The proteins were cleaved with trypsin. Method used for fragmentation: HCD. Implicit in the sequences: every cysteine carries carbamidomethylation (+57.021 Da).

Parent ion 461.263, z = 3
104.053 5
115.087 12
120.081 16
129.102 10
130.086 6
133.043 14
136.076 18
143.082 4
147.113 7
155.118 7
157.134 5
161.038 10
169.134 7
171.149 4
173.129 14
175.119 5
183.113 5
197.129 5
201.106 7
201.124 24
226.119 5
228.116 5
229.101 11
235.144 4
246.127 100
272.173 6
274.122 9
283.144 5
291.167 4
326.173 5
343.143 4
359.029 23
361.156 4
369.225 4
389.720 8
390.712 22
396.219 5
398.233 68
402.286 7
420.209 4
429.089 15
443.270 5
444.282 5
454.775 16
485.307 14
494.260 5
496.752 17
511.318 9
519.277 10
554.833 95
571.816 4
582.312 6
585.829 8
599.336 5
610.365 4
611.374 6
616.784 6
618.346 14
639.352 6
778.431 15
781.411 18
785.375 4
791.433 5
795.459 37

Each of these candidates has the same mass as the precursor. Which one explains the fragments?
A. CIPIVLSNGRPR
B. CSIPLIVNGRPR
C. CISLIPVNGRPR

C - CISLIPVNGRPR. Ion matches (b and y): 6 for A, 6 for B and 11 for C.

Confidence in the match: very strong, 99%
Annotation:
  175.119 y1
  272.173 y2
  599.336 y5
  795.459 y7
  398.233 y7 2+
  454.775 y8 2+
  511.318 y9 2+
  554.833 y10 2+
  611.374 y11 2+
  274.122 b2
  361.156 b3
  582.312 y5-NH3
  778.431 y7-NH3
  389.720 y7-NH3 2+
  343.143 b3-H2O
  133.043 a1
  246.127 a2
  169.134 int(PV-CO)
  173.129 int(IS-CO)
  183.113 int(IS-H2O)
  197.129 int(PV)
  201.124 int(IS)